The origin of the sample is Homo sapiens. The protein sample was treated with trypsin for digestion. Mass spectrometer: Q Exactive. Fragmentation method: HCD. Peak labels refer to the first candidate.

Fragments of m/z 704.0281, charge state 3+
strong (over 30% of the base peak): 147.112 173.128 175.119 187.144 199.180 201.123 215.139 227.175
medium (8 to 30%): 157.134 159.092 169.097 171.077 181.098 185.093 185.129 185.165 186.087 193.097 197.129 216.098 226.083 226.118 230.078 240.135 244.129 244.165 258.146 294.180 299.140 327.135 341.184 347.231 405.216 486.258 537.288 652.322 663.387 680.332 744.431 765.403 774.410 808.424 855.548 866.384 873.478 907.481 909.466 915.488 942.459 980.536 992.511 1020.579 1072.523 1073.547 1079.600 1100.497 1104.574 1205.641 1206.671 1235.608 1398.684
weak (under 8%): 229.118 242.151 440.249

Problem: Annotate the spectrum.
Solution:
y1 +K: 147.112
y2 +F: 294.180
y5 +EEQ: 680.332
y6 +K: 808.424
y7 +T: 909.466
y8 +Y: 1072.523
y9 +Y: 1235.608
y10 +Y: 1398.684
y14(2+): 942.459
b2 +II: 227.175
y3-17: 405.216
a2: 199.180
int(IDKE): 486.258

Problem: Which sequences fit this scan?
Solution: IIIDKEYYYTKEEQFK (almost certain, 99%)

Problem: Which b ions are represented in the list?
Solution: b2.

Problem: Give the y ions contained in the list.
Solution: y1, y2, y5, y6, y7, y8, y9, y10 and y14.

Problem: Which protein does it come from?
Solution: COP9 signalosome complex subunit 6 (COPS6, Q7L5N1), residues 98 to 113.